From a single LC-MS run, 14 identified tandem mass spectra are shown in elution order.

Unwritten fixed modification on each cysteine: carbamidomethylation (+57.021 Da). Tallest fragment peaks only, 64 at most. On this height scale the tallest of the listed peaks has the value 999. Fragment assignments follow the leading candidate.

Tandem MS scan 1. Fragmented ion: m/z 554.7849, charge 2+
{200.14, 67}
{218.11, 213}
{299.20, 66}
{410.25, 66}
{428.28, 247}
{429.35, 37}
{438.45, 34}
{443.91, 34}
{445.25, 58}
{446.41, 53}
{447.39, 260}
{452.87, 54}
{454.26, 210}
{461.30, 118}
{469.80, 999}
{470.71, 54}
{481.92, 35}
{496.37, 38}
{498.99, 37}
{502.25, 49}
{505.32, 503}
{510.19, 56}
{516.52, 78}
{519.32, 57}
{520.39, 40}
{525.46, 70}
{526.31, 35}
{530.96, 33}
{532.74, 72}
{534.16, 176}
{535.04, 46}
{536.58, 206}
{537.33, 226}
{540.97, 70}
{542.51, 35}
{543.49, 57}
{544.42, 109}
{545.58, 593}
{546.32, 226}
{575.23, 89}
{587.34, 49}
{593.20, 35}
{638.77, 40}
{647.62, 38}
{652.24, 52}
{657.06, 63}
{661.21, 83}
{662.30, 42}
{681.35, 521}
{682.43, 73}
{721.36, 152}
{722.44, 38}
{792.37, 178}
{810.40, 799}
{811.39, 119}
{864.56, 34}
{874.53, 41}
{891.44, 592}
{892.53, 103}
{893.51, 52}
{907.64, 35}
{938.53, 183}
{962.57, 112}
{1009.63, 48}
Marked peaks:
218.11  y2 +AK
447.39  y4 +ND
534.16  y5 +S
681.35  y6 +F
810.40  y7 +E
938.53  y8 +K
469.80  y8^2
1009.63  y9 +A
505.32  y9^2
299.20  b3 +VAK
428.28  b4 +E
575.23  b5 +F
891.44  b8 +SND
962.57  b9 +A
200.14  y2-H2O
792.37  y7-H2O
410.25  b4-H2O
874.53  b8-NH3
545.58  parent-H2O^2
535.04  y5 13C
682.43  y6 13C
811.39  y7 13C
892.53  b8 13C
Plausible peptides:
1. VAKEFSNDAK (99%)
PTMs: none
Chemical formula: C48H77N13O17
Calculated monoisotopic mass: 1107.5560 Da
Error: -0.7 ppm
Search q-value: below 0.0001
Measured neutral mass: 1107.555 Da

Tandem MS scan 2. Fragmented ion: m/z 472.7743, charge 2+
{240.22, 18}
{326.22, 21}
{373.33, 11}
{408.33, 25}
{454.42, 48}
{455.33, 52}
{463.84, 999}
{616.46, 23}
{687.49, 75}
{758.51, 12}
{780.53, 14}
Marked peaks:
373.33  y3 +LLK
616.46  y5 +NE
687.49  y6 +A
408.33  y7^2 +K
240.22  b2-H2O
780.53  b7-H2O
463.84  parent-H2O^2
Plausible peptides:
1. EKANELLK (99%)
PTMs: none
Chemical formula: C41H73N11O14
Calculated monoisotopic mass: 943.5338 Da
Error: +0.2 ppm
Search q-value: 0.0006
Measured neutral mass: 943.534 Da

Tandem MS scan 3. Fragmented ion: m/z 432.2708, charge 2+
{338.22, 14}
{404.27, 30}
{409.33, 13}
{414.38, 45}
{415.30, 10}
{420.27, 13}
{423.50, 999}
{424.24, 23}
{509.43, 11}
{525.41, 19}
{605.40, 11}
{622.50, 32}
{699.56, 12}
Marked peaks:
622.50  y5
423.50  parent-H2O^2
Plausible peptides:
1. QLLAYKK (90%)
PTMs: none
Chemical formula: C41H70N10O10
Calculated monoisotopic mass: 862.5276 Da
Error: -0.7 ppm
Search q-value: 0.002
Measured neutral mass: 862.527 Da

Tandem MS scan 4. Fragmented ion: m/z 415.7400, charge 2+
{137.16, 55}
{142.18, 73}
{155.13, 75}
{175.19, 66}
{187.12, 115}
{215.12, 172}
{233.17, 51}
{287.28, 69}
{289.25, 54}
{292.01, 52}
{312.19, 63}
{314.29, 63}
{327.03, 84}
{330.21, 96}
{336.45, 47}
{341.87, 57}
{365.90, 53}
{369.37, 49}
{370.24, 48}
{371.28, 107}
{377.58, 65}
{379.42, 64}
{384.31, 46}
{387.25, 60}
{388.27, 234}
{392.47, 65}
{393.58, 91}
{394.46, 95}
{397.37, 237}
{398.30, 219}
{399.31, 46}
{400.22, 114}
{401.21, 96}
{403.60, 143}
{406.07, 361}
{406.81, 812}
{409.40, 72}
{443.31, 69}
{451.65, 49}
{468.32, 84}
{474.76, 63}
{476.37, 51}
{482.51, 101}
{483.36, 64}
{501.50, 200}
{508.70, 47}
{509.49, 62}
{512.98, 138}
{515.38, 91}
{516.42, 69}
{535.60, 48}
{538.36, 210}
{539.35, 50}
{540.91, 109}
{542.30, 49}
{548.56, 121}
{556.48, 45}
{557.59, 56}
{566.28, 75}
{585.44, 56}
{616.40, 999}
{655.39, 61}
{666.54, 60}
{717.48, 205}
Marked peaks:
175.19  y1 +R
289.25  y2 +N
388.27  y3 +V
501.50  y4 +I
616.40  y5 +D
717.48  y6 +T
215.12  b2 +IT
330.21  b3 +D
443.31  b4 +I
542.30  b5 +V
371.28  y3-NH3
312.19  b3-H2O
187.12  a2
406.81  parent-H2O^2
Plausible peptides:
1. ITDIVNR (99%)
PTMs: none
Chemical formula: C35H63N11O12
Calculated monoisotopic mass: 829.4658 Da
Error: -0.4 ppm
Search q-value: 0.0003
Measured neutral mass: 829.465 Da

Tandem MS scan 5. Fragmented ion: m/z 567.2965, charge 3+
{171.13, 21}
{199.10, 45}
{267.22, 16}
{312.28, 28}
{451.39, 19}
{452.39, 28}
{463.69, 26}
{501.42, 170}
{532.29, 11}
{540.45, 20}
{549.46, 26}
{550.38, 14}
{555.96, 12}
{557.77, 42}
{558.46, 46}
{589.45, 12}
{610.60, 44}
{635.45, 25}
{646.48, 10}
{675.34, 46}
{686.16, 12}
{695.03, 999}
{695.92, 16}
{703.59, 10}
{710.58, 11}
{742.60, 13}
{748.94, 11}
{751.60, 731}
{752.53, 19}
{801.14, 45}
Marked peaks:
695.03  y12^2
751.60  y13^2 +I
501.42  y13^3
801.14  y14^2 +V
199.10  b2 +VV
312.28  b3 +I
171.13  a2
Plausible peptides:
1. VVIPEEEETQVKDGK (90%)
PTMs: none
Chemical formula: C73H122N18O28
Calculated monoisotopic mass: 1698.8676 Da
Error: +0.0 ppm
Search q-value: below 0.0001
Measured neutral mass: 1698.868 Da

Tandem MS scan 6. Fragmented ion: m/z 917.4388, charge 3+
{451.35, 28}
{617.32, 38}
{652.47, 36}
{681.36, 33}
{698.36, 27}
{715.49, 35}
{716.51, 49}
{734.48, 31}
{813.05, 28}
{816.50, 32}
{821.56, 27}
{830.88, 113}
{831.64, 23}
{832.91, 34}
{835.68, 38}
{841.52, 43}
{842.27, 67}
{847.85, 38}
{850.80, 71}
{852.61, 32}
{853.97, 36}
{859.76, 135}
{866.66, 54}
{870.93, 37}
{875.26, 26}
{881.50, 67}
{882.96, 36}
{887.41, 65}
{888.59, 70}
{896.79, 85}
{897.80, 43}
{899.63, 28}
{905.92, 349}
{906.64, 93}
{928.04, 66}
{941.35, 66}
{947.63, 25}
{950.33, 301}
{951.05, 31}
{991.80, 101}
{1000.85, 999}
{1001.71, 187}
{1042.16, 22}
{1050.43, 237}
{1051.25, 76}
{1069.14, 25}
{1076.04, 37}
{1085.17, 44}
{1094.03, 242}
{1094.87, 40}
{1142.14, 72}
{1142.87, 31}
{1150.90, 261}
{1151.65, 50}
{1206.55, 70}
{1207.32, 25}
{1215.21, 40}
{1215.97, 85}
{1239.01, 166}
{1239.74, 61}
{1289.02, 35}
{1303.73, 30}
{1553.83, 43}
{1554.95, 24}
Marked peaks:
881.50  y7
1303.73  y11
830.88  y15^2
950.33  y18^2 +APA
1000.85  y19^2 +T
1050.43  y20^2 +V
1094.03  y21^2 +S
1150.90  y22^2 +N
1215.21  y23^2 +E
859.76  y24^3 +F
451.35  b4
1239.01  b24^2
905.92  y17-H2O^2 or y17-NH3^2
991.80  y19-H2O^2 or y19-NH3^2
Plausible peptides:
1. SSFENSVTAPAGNQGHGLDKSEFDKK (90%)
PTMs: none
Chemical formula: C117H180N34O43
Calculated monoisotopic mass: 2749.2944 Da
Error: +0.1 ppm
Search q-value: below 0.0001
Measured neutral mass: 2749.295 Da

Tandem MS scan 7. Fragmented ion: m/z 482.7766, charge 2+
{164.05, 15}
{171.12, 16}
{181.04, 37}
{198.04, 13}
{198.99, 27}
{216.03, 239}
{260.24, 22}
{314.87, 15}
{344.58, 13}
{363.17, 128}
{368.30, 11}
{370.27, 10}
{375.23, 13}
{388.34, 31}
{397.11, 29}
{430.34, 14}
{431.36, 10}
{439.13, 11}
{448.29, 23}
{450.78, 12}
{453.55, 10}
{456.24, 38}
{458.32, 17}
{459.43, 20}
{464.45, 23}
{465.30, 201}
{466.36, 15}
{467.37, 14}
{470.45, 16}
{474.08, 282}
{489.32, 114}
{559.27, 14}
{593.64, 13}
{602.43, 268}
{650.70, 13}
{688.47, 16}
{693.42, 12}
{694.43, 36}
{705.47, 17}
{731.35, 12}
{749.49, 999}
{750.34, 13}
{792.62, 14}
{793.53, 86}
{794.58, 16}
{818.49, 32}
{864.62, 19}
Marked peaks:
260.24  y2 +LK
388.34  y3 +Q
489.32  y4 +T
602.43  y5 +L
749.49  y6 +F
216.03  b2 +SQ
363.17  b3 +F
818.49  b7
198.99  b2-NH3
448.29  a4
474.08  parent-H2O^2
750.34  y6 13C
Plausible peptides:
1. SQFLTQLK (99%)
PTMs: none
Chemical formula: C44H73N11O13
Calculated monoisotopic mass: 963.5389 Da
Error: -0.3 ppm
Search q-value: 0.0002
Measured neutral mass: 963.539 Da

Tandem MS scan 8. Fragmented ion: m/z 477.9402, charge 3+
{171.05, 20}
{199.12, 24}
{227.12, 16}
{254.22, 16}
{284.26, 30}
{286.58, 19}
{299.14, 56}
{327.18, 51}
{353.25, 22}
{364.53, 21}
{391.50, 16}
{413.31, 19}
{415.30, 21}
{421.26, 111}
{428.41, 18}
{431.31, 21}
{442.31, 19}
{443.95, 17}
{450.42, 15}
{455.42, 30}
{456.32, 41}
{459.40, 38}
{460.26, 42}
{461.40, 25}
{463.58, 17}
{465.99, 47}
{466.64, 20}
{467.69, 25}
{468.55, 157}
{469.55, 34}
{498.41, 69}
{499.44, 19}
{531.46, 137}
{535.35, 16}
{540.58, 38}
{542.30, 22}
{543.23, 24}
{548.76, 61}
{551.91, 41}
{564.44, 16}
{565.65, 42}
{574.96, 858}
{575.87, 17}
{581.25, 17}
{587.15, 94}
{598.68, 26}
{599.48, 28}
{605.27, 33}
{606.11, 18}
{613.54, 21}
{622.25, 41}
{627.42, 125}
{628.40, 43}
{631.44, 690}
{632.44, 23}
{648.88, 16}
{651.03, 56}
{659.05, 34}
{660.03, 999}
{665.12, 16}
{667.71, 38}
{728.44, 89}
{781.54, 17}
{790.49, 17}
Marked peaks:
431.31  y8^2
531.46  y10^2 +LS
574.96  y11^2 +S
631.44  y12^2 +I
421.26  y12^3
660.03  y13^2 +G
171.05  b2 +LG
284.26  b3 +I
353.25  b4-H2O
Plausible peptides:
1. LGISLSGTGKELEK (90%)
PTMs: none
Chemical formula: C62H110N16O22
Calculated monoisotopic mass: 1430.7981 Da
Error: +0.5 ppm
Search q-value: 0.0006
Measured neutral mass: 1430.799 Da

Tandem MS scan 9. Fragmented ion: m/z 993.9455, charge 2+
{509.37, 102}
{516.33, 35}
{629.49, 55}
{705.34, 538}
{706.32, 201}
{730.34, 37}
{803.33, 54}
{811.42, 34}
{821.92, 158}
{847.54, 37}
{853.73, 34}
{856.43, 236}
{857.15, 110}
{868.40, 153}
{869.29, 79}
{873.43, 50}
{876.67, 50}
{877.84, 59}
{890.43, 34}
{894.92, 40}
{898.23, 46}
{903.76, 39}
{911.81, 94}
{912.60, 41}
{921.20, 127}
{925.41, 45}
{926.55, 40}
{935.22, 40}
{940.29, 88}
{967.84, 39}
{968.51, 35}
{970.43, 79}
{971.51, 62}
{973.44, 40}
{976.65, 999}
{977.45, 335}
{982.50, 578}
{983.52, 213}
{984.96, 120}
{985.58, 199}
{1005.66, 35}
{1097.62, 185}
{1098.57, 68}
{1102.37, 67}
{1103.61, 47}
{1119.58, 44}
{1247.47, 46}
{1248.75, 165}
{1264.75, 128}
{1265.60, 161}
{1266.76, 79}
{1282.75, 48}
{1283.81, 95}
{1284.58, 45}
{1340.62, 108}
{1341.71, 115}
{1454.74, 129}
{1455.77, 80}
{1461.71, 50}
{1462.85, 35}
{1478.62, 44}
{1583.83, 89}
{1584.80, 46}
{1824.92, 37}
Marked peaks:
509.37  y4
705.34  y6 +PV
868.40  y7 +Y
982.50  y8 +N
1097.62  y9 +D
1283.81  y10 +W
1340.62  y11 +G
1454.74  y12 +N
1583.83  y13 +E
856.43  y14^2 +K
890.43  b7
1005.66  b8 +D
1119.58  b9 +N
1282.75  b10 +Y
1478.62  b12 +PV
516.33  b4-NH3
629.49  b5-H2O
873.43  b7-NH3
1264.75  b10-H2O
1461.71  b12-NH3
921.20  b15^2 or y15-H2O^2
1265.60  b10-NH3 or y10-H2O
984.96  parent-H2O^2
706.32  y6 13C
869.29  y7 13C
983.52  y8 13C
1098.57  y9 13C
1455.77  y12 13C
1462.85  b12-NH3 13C
1584.80  y13 13C
Plausible peptides:
1. QFKENGWDNYPVCMAK (99%)
PTMs: only the fixed ones
Chemical formula: C88H127N23O26S2
Calculated monoisotopic mass: 1985.8764 Da
Error: +0.0 ppm
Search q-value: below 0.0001
Measured neutral mass: 1985.876 Da

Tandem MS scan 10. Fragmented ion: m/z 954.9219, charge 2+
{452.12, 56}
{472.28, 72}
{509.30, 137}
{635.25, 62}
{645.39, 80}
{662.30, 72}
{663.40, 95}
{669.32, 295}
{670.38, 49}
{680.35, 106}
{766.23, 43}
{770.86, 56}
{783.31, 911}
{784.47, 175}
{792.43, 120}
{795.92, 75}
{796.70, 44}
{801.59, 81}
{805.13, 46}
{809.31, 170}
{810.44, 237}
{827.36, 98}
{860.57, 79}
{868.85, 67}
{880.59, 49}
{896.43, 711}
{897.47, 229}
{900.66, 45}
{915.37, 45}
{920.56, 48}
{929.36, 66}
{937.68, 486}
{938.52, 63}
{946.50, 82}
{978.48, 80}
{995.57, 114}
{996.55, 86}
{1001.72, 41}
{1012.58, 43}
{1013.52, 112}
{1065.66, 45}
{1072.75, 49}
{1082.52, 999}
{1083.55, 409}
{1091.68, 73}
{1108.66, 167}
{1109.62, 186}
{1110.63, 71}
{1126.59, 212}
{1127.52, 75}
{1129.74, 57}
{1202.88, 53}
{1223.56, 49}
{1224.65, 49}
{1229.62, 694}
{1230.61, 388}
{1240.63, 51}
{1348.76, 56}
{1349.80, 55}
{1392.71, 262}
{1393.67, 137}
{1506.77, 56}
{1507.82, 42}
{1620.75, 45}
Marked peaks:
452.12  y3 +YNR
509.30  y4 +G
669.32  y5 +C
783.31  y6 +N
896.43  y7 +L
1082.52  y8 +W
1229.62  y9 +F
1392.71  y10 +Y
1506.77  y11 +N
868.85  y13^2 +ET
680.35  b6
827.36  b7 +F
1013.52  b8 +W
1126.59  b9 +L
1240.63  b10 +N
1620.75  b13 +CGY
662.30  b6-H2O
663.40  b6-NH3
809.31  b7-H2O
810.44  b7-NH3
995.57  b8-H2O
1108.66  b9-H2O
1109.62  b9-NH3
1223.56  b10-NH3
670.38  y5 13C
784.47  y6 13C
897.47  y7 13C
996.55  b8-H2O 13C
1083.55  y8 13C
1110.63  b9-NH3 13C
1127.52  b9 13C
1230.61  y9 13C
1393.67  y10 13C
1507.82  y11 13C
Plausible peptides:
1. TAETNYFWLNCGYNR (99%)
PTMs: only the fixed ones
Chemical formula: C85H117N23O26S
Calculated monoisotopic mass: 1907.8261 Da
Error: +1.7 ppm
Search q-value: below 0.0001
Measured neutral mass: 1907.829 Da

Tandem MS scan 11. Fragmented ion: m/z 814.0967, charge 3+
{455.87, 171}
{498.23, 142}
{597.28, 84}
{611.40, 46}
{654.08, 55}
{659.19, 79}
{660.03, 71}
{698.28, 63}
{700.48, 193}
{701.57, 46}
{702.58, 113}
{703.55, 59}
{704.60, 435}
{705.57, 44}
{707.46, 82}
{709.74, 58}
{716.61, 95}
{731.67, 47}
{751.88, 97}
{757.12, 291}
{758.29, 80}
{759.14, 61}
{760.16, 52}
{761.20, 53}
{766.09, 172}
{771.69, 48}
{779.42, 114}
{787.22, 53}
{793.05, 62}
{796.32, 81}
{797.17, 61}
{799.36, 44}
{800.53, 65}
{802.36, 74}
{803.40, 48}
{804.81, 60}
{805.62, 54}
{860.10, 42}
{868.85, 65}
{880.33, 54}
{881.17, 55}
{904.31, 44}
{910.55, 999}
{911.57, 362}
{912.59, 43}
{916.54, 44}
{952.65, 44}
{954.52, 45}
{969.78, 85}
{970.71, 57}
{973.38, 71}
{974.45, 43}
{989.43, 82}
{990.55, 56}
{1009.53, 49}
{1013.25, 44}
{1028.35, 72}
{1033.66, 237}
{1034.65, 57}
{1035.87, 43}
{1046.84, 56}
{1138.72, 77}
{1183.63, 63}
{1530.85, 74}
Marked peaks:
700.48  y5
910.55  y7 +PL
455.87  y7^2
1138.72  y9 +EV
704.60  y12^2 +PTA
761.20  y13^2 +I
1033.66  b9
716.61  b13^2
1530.85  b14 +V
766.09  b14^2
707.46  b13-H2O^2
757.12  b14-H2O^2
969.78  b18-H2O^2 or y17-NH3^2
701.57  y5 13C
911.57  y7 13C
1034.65  b9 13C
Plausible peptides:
1. VEKEGLYTIPTAEVPLTNFYR (90%)
PTMs: none
Chemical formula: C113H174N26O34
Calculated monoisotopic mass: 2439.2686 Da
Error: -0.1 ppm
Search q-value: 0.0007
Measured neutral mass: 2439.268 Da

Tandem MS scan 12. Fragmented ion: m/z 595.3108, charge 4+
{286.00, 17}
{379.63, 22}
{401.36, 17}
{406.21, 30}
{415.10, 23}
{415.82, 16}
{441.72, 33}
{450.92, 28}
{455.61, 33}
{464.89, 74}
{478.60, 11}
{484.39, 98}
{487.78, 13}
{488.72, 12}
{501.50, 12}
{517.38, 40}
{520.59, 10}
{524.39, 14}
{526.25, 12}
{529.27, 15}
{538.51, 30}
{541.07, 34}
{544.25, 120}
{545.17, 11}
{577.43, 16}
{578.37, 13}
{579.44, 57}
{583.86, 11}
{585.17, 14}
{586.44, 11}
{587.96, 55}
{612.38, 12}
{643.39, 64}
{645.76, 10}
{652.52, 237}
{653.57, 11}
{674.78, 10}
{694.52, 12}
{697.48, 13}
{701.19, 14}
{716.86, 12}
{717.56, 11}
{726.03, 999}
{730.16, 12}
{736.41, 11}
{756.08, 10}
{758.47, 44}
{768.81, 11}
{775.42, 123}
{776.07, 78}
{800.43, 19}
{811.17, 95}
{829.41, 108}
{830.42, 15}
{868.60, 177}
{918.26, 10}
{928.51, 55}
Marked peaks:
587.96  y11^2
652.52  y12^2 +E
726.03  y13^2 +F
484.39  y13^3
775.42  y14^2 +V
811.17  y15^2 +A
868.60  y16^2 +D
544.25  b6
643.39  b7 +V
758.47  b8 +D
379.63  b8^2
829.41  b9 +A
928.51  b10 +V
464.89  b10^2
538.51  b11^2 +F
545.17  b6 13C
830.42  b9 13C
Plausible peptides:
1. KEAGSAVDAVFESIQNSLAKGEK (90%)
PTMs: none
Chemical formula: C102H168N28O37
Calculated monoisotopic mass: 2377.2125 Da
Error: +0.7 ppm
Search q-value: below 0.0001
Measured neutral mass: 2377.214 Da

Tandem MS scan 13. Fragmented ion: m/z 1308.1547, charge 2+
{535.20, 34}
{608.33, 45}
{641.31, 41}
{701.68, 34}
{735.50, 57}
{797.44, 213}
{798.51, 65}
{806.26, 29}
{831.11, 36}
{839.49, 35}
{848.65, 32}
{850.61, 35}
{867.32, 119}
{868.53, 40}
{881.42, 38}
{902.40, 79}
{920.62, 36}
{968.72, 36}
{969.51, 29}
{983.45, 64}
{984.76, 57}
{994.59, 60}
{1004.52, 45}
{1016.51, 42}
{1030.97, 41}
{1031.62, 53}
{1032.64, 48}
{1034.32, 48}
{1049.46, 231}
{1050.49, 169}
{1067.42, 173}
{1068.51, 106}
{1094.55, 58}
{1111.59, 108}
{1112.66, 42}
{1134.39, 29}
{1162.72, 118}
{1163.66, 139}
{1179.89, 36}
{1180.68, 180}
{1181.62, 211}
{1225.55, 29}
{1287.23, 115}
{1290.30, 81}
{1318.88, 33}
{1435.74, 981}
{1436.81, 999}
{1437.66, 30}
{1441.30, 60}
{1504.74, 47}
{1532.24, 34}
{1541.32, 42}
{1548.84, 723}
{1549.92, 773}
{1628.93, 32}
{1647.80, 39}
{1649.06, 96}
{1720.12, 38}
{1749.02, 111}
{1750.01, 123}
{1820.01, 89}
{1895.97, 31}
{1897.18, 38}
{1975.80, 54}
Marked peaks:
641.31  y5
797.44  y7 +GV
983.45  y9 +SV
1111.59  y10 +Q
1435.74  y13 +PNI
1548.84  y14 +L
1647.80  y15 +V
1749.02  y16 +T
1895.97  y17 +F
867.32  b6
1067.42  b8 +TV
1180.68  b9 +L
1504.74  b12 +PNI
1094.55  y10-NH3
1049.46  b8-H2O
1162.72  b9-H2O
1163.66  b9-NH3
839.49  a6
798.51  y7 13C
1068.51  b8 13C
1112.66  y10 13C
1436.81  y13 13C
1549.92  y14 13C
1750.01  y16 13C
Plausible peptides:
1. EIWQYFTVLPNIQSVGVMGDYR (98%)
PTMs: none
Chemical formula: C121H179N29O34S
Calculated monoisotopic mass: 2614.2890 Da
Error: +2.2 ppm
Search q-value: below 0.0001
Measured neutral mass: 2614.295 Da

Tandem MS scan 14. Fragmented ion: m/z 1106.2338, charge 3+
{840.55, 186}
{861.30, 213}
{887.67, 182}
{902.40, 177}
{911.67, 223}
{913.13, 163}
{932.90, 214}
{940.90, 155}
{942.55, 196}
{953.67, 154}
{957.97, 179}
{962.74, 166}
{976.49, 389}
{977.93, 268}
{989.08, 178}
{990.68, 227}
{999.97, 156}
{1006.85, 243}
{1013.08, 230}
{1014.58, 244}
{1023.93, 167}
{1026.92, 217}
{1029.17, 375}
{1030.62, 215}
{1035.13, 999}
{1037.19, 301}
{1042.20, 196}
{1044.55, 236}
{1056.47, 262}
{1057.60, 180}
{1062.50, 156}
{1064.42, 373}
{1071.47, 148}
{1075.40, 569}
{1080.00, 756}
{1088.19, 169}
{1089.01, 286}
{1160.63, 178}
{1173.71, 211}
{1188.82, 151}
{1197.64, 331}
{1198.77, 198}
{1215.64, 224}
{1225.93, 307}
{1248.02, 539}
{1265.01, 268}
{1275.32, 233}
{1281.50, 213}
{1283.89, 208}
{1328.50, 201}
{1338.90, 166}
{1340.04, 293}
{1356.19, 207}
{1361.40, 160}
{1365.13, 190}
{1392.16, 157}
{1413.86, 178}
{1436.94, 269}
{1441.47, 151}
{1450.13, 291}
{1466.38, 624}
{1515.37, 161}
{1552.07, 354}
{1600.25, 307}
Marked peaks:
887.67  y9
1160.63  y12 +GSE
840.55  b8
1056.47  b10 +SE
999.97  b18^2
1215.64  b23^2
1365.13  b26^2 +VSL
1057.60  b10 13C
Plausible peptides:
1. KGAYTVYGSEETPEFLLLASGSEVSLAVEAAK (90%)
PTMs: none
Chemical formula: C149H234N34O51
Calculated monoisotopic mass: 3315.6762 Da
Error: +1.0 ppm
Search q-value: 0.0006
Measured neutral mass: 3315.680 Da

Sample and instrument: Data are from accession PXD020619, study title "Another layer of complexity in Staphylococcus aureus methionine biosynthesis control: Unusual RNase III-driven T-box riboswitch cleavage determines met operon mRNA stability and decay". Organism: Staphylococcus aureus subsp. aureus str. Newman. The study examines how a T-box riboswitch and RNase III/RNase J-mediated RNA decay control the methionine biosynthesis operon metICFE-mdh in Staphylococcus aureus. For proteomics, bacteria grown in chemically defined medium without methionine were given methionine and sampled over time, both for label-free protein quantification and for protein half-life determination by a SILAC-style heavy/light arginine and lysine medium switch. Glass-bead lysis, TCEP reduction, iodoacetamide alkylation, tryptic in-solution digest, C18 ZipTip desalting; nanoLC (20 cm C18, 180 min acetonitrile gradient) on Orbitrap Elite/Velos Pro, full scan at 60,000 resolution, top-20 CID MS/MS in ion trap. Enzyme: trypsin. Fragmented using CID. MS2 resolution: low (0.5 m/z tolerance).